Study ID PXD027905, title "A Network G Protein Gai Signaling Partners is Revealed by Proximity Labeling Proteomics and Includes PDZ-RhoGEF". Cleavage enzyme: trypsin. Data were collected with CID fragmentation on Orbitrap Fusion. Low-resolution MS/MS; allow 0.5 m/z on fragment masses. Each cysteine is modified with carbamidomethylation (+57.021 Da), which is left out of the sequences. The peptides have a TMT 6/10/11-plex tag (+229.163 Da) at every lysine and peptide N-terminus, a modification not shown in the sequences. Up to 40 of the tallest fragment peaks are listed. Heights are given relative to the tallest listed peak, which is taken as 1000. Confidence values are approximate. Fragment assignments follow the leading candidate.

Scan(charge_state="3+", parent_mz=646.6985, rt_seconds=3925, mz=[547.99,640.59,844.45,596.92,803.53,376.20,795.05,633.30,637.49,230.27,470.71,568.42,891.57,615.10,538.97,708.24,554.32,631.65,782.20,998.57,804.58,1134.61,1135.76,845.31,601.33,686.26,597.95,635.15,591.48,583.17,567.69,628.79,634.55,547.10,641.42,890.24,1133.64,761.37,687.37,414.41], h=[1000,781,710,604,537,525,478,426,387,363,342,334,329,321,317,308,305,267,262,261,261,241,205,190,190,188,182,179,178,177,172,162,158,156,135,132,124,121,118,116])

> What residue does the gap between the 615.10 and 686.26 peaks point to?
The distance between the peaks is 71.16, which fits the residue mass of alanine (A), 71.04.

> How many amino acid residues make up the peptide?
Peptide length = 15 residues.

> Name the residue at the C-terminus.
It is lysine (K).

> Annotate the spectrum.
y1 +K (376.20) | y3 +QE (633.30) | y5 +GI (803.53) | y8^2 +PGH (547.99) | y9^2 +S (591.48) | b4 (615.10) | b5 +A (686.26) | b7 +AS (844.45) | b9 +PG (998.57) | b10^2 +H (568.42) | b11^2 +G (596.92) | b14^2 +IQE (782.20) | prec-H2O^3 (640.59) | y5 M+1 (804.58) | b7 M+1 (845.31)

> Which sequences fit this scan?
VTQGAASPGHGIQEK
Chance of being right: 0.99

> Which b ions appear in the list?
b4, b5, b7, b9, b10, b11 and b14.

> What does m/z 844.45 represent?
m/z 844.45 is b7: the first 7 residues (VTQGAAS), charge 1+.

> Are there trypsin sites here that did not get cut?
No missed sites.

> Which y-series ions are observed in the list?
y1, y3, y5, y8 and y9.